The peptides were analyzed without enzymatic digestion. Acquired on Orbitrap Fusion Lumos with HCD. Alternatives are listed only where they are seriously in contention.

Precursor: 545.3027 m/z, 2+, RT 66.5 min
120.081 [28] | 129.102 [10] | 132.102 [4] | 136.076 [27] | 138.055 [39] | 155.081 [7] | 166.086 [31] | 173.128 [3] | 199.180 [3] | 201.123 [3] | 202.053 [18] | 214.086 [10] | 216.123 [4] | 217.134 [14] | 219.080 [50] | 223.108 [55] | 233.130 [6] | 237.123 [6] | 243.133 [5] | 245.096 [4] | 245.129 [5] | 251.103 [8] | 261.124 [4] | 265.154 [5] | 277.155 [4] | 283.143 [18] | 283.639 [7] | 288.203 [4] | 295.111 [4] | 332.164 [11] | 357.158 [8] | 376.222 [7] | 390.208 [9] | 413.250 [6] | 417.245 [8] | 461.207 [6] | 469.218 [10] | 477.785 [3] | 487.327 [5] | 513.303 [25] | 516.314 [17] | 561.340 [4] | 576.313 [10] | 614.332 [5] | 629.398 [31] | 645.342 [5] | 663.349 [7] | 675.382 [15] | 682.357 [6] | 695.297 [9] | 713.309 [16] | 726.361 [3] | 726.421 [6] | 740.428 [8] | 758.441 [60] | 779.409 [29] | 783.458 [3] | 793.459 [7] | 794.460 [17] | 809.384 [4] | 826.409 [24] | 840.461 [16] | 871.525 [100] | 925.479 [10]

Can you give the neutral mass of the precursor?
Taking the proton mass 1.00728 off the m/z and then multiplying by 2 gives 1088.591 Da.

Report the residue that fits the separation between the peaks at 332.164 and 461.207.
Delta = 129.043; match: glutamate (E) (residue mass 129.043).

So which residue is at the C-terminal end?
Leucine or isoleucine, written L/I.

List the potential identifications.
AM[Oxidation]IELVERL, high, 99%

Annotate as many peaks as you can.
132.102: y1 | 155.081: b2-64 | 219.080: b2 | 288.203: y2 | 332.164: b3 | 417.245: y3 | 461.207: b4 | 513.303: parent-64^2+ | 516.314: y4 | 629.398: y5 | 740.428: y6-18 | 758.441: y6 | 871.525: y7
Likely also present: SYNGKLYVF, 2+, precursor 545.78. Ions: 166.086: y1 | 251.103: b2 | 265.154: y2 | 663.349: b6 | 726.421: y6 | 826.409: b7 | 840.461: y7 | 925.479: b8